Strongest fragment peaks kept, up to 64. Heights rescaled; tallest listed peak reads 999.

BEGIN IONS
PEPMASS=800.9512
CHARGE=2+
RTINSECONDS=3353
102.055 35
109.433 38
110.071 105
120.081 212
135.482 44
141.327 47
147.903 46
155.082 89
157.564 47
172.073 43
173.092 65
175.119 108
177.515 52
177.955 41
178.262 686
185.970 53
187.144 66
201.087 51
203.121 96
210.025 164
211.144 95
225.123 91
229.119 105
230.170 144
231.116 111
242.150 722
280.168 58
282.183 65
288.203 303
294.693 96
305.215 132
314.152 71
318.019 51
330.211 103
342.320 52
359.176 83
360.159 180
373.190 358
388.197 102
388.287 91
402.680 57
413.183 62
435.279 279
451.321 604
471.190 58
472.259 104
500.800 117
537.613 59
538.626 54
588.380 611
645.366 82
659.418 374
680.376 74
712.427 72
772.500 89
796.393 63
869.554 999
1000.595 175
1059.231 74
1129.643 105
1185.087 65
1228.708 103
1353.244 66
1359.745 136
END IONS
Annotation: 451.321 y1 +K[+304.2071], 588.380 y2 +H, 659.418 y3 +A, 772.500 y4 +L, 869.554 y5 +P, 435.279 y5++, 1000.595 y6 +M, 500.800 y6++, 1129.643 y7 +E, 1228.708 y8 +V, 1359.745 y9 +M, 680.376 y9++, 242.150 b2 +LQ, 373.190 b3 +M, 472.259 b4 +V, 225.123 b2-NH3, 203.121 internal MV-CO, 211.144 internal PL, 229.119 internal VE, 231.116 internal MV, 282.183 internal PLA, 359.176 internal QMV, 360.159 internal MVE, 102.055 E immonium, 110.071 H immonium, 305.215 intact tag
Top candidate: LQMVEMPLAHK[+304.2071]
Estimated probability: 99%
Alternative assignments: -
Formula: C65[13C]7H122N16[15N]2O18S2
Share of listed intensity explained: 62%
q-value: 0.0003
From protein: Serpin H1 (Serpinh1, P19324)

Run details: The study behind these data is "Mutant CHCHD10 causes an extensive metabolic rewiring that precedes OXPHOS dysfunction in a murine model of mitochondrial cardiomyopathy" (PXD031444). The sample was obtained from Mus musculus. Recorded for this sample: material: heart. The protein sample was treated with trypsin for digestion. The instrument was Orbitrap Fusion Lumos, and the fragmentation method was HCD.